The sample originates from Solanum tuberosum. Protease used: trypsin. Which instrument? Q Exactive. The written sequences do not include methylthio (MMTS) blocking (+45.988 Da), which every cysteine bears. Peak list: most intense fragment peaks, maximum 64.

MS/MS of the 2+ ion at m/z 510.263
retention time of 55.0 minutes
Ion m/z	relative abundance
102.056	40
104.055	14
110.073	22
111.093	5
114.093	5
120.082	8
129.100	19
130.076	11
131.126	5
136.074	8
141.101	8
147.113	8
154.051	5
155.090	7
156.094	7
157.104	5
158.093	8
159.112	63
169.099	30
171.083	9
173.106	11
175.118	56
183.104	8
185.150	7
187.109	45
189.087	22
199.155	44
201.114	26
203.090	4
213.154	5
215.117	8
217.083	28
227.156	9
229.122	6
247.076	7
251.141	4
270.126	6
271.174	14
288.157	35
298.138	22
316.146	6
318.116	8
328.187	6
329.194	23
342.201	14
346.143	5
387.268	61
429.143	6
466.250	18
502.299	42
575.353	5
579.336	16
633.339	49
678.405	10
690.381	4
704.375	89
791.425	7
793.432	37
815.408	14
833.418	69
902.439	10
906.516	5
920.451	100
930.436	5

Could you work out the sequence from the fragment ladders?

Charge 2+ and m/z 510.263 put the neutral mass of the precursor at 1018.511 Da.

y ladder (C-terminus first), start = water + proton (19.018):
y1 175.118: +156.100 = R
y3 387.268: +212.150 = a gap that fits L/I + V (order open)
y4 502.299: +115.031 = D
y5 633.339: +131.040 = M
y6 704.375: +71.036 = A
y7 833.418: +129.043 = E
y8 920.451: +87.033 = S
Difference between MH+ and the last y ion: 99.07 = V

Reading from the N-terminal end, the b series starts at a proton (1.007):
b2 187.109: +186.102 = a gap that fits S + V (order open)
b3 316.146: +129.037 = E

That gives VSEAMD<gap 212.150>R; these steps do not settle the rest.

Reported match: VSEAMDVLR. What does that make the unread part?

212.150 Da is VL, whose residues add up to 212.152.
The whole peptide comes to 1018.512 Da, against 1018.511 measured.

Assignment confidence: 99%
Explained peaks:
175.118 → y1 +R
387.268 → y3 +VL
502.299 → y4 +D
633.339 → y5 +M
704.375 → y6 +A
833.418 → y7 +E
920.451 → y8 +S
187.109 → b2 +VS
316.146 → b3 +E
158.093 → y1-17
271.174 → y2-17
815.408 → y7-18
902.439 → y8-18
169.099 → b2-18
298.138 → b3-18
159.112 → a2
288.157 → a3
189.087 → internal SE-28
217.083 → internal SE
247.076 → internal MD
328.187 → internal DVL
346.143 → internal MDV
102.056 → E immonium
104.055 → M immonium